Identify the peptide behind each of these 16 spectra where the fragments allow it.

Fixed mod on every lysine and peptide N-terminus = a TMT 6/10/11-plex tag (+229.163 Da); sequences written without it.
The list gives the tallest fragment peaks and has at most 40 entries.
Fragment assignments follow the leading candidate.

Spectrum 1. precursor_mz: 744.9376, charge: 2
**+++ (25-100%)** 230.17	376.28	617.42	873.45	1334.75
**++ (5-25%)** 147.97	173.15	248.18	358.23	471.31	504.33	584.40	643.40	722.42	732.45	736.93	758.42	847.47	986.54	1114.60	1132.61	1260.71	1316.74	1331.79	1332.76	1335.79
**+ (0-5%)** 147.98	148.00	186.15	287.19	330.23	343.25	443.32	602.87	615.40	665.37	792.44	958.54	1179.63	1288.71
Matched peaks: no ion series assigned
Call: no reliable match

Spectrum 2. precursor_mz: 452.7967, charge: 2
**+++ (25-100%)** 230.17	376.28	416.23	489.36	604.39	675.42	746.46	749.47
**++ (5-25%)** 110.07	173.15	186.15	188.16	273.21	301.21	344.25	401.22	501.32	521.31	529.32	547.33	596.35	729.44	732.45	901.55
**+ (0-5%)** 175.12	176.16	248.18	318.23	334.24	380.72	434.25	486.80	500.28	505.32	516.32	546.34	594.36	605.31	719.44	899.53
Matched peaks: no ion series assigned
Call: not identified

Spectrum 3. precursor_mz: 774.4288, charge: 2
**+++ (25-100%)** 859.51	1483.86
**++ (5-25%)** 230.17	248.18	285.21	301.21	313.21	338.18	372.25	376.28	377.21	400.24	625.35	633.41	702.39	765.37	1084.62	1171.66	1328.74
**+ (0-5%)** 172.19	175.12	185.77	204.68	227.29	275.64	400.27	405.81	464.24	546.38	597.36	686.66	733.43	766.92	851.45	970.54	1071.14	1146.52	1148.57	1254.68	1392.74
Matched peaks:
y1 +K 376.28
y3 +GI 546.38
y4 +S 633.41
y6 +PE 859.51
y8 +PQ 1084.62
y9 +S 1171.66
b1 +M[Oxidation] 377.21
b2 +S 464.24
y7-NH3 970.54
b2-CH4SO 400.24
b4-CH4SO 625.35
b6-CH4SO 851.45
tag ion 230.17
Call: M[Oxidation]SPQPESGIK
Certainty: strong, 95%
Mods: oxidation on M1
Source protein: RILP-like protein 1 (RILPL1, A0A8P0T175)
Protein's organism: Canis lupus

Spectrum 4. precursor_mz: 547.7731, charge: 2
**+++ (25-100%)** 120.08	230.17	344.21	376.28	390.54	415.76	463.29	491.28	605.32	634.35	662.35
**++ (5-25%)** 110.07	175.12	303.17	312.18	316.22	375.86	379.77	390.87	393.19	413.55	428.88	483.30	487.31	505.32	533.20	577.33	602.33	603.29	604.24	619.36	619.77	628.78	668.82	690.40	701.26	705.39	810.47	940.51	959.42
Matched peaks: no ion series assigned
Call: no reliable match

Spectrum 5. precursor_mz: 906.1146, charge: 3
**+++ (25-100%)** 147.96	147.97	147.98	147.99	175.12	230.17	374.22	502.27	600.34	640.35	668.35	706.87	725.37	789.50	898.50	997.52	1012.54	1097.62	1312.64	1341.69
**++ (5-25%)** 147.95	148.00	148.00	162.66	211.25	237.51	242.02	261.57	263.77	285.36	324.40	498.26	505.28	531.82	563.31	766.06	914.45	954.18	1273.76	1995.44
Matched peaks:
y1 +R 175.12
y3 +AQ 374.22
y4 +Q 502.27
b6 898.50
b7 +N 1012.54
b8++ +L 563.31
b10 +TD 1341.69
b11++ +A 706.87
y9-CH4SO 997.52
b7-NH3++ 498.26
tag ion 230.17
Call: RPTAQDNLTDAENGNM[Oxidation]QLQAQR
Certainty: strong, 90%
Mods: oxidation on M16
Source protein: E3 ubiquitin-protein ligase NEDD4 (NEDD4, A0A8C0NKI0)
Protein's organism: Canis lupus

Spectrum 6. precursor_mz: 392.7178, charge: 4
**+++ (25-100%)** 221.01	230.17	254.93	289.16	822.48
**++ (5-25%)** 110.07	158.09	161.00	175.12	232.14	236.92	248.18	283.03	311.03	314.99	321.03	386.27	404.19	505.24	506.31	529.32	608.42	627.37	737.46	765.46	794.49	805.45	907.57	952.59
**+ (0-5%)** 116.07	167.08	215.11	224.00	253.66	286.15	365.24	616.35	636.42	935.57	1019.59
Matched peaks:
y1 +R 175.12
y2 +G 232.14
y3 +G 289.16
y4 +D 404.19
y5 +T 505.24
b1 +R 386.27
b3 +HL 636.42
b4 +E 765.46
b5 +G 822.48
b6 +L 935.57
y1-NH3 158.09
y2-NH3 215.11
b2-NH3 506.31
b2-NH3++ 253.66
b5-NH3 805.45
a3 608.42
a4 737.46
a5 794.49
a6 907.57
Imm-H 110.07
tag ion 230.17
Call: RHLEGLQTDGGR
Certainty: very strong, 99%
Mods: only the fixed ones
Source protein: Keratin, type II cytoskeletal 7 (KRT86, A0A8I3PV96)
Protein's organism: Canis lupus

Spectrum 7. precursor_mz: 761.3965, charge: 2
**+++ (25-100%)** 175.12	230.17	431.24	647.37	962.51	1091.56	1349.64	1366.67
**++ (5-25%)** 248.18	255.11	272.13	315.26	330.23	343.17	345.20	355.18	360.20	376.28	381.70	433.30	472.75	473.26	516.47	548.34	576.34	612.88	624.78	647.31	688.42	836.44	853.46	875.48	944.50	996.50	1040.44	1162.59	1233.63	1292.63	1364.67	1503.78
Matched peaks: no ion series assigned
Call: none found

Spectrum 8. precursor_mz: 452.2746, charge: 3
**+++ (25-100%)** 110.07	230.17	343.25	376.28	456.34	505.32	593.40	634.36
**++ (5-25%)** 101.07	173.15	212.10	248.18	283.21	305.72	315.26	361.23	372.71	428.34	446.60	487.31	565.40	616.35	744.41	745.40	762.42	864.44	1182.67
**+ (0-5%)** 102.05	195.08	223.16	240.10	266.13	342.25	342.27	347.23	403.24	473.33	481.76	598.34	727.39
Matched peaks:
y1 +K 376.28
y2 +E 505.32
y3 +E 634.36
y4 +Q 762.42
b1 +L 343.25
b2 +L 456.34
b3 +H 593.40
b4++ +Q 361.23
y2-H2O 487.31
y3-H2O 616.35
y4-H2O 744.41
y4-NH3 745.40
y4-H2O++ 372.71
b6-NH3++ 481.76
a1 315.26
a2 428.34
a3 565.40
p-NH3+++ 446.60
int(HQ) 266.13
Imm-Q 101.07
Imm-E 102.05
Imm-H 110.07
tag ion 230.17
Call: LLHQEEK
Certainty: strong, 95%
Mods: only the fixed ones

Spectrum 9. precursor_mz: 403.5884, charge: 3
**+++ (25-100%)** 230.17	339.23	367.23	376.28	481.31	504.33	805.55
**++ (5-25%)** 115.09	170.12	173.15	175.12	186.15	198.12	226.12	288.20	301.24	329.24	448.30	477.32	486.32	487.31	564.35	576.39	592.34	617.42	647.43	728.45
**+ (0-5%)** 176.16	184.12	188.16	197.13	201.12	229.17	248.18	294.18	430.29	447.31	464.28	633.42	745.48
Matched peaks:
y1 +K 376.28
y2 +A 447.31
y4 +GL 617.42
y5 +Q 745.48
b1 +H 367.23
b1++ 184.12
b2 +P 464.28
b3 +Q 592.34
y2-NH3 430.29
y5-NH3 728.45
a1 339.23
a3 564.35
tag ion 230.17
Call: HPQGLAK
Certainty: weak, 45%
Close rivals: HPQLGAK (very weak, 25%)
The peaks leave doubt about the order of one residue pair.

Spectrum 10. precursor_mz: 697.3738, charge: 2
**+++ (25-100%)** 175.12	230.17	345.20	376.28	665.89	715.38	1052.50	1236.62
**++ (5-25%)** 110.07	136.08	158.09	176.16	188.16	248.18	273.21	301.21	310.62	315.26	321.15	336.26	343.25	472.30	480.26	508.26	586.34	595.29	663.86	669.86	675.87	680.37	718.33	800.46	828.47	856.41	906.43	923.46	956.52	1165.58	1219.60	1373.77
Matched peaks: no ion series assigned
Call: no confident match

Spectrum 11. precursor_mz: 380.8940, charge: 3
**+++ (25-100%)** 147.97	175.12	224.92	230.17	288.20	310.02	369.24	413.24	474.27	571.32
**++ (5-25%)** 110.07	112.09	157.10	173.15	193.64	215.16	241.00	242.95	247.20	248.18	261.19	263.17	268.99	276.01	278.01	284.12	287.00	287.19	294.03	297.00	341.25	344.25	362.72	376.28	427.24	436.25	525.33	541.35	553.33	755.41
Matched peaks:
y1 +R 175.12
y2 +I 288.20
y4 +GE 474.27
y5 +P 571.32
y7 +PS 755.41
b1++ +R 193.64
b5++ 362.72
b6++ +E 427.24
b3-NH3 553.33
int(PGE) 284.12
Imm-R-NH3 112.09
tag ion 230.17
Call: RPSPGEIR
Certainty: strong, 95%
Mods: only the fixed ones

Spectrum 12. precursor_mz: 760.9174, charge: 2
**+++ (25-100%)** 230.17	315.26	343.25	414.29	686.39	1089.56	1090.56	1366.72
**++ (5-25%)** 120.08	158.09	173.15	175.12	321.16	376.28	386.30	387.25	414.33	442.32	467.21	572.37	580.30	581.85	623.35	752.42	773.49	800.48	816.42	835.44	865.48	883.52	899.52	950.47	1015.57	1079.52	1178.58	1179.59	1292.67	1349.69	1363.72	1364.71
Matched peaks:
y1 +R 175.12
y7 835.44
y8 +D 950.47
y9 +E 1079.52
y10 +V 1178.58
b1 +L 343.25
b2 +V 442.32
b4 +ED 686.39
y1-NH3 158.09
a1 315.26
a2 414.33
Imm-F 120.08
tag ion 230.17
Call: LVEDITNFQGR
Certainty: strong, 90%
Mods: only the fixed ones

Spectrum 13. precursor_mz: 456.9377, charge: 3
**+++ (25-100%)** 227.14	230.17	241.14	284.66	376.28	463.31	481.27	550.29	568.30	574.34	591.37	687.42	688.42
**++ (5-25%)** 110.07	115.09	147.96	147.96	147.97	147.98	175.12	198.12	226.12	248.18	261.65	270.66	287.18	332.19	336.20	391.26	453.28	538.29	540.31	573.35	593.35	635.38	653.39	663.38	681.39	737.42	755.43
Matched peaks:
y1 +K 376.28
y2 +S 463.31
y3 +Q 591.37
y4 +P 688.42
b2 +NH 481.27
b2++ 241.14
b3 +S 568.30
b3++ 284.66
b4 +L 681.39
y3-H2O 573.35
y3-NH3 574.34
y3-H2O++ 287.18
y4-NH3++ 336.20
b3-H2O 550.29
b4-H2O 663.38
b4-H2O++ 332.19
a2 453.28
a3 540.31
a4 653.39
int(PQ-CO) 198.12
int(PQ) 226.12
Imm-H 110.07
tag ion 230.17
Call: NHSLPQSK
Certainty: strong, 95%
Mods: only the fixed ones
Source protein: Diaphanous related formin 3 (DIAPH3, A0A8C0QD99)
Protein's organism: Canis lupus

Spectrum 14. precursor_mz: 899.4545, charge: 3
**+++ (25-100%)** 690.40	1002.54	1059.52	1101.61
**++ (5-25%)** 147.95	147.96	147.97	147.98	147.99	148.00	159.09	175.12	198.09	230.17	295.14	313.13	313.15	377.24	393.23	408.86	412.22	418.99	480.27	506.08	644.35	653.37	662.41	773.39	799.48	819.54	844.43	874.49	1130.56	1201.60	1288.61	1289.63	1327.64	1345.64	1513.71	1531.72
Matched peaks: no ion series assigned
Call: none found

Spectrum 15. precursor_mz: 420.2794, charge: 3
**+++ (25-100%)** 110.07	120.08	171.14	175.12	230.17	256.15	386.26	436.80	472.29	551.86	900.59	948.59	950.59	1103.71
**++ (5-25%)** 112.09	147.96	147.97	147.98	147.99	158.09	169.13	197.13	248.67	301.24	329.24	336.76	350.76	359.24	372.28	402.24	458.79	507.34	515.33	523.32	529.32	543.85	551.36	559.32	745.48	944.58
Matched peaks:
y1 +R 175.12
y3 +IA 359.24
y5 +AE 559.32
y6++ +K 458.79
b2++ +LK 350.76
b4 +AE 900.59
b5++ +I 507.34
y1-NH3 158.09
Imm-R-NH3 112.09
tag ion 230.17
Call: LKAEIAR
Certainty: strong, 85%
Mods: only the fixed ones

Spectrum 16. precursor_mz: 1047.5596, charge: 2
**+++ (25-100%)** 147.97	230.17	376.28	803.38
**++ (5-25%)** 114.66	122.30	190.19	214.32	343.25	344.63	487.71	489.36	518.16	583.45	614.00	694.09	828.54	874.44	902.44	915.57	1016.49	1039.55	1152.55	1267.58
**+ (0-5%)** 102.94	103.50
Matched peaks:
y1 +K 376.28
y2 +L 489.36
y5 +PEI 828.54
y6 +S 915.57
b5 803.38
b6 +V 902.44
b7 +N 1016.49
tag ion 230.17
Call: SENQDVNYSPEILK
Certainty: very strong, 98%
Mods: only the fixed ones

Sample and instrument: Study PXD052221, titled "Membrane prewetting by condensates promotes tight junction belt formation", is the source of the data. Organism(s): Canis lupus familiaris. Digest: trypsin. Data were collected on Orbitrap Fusion Lumos.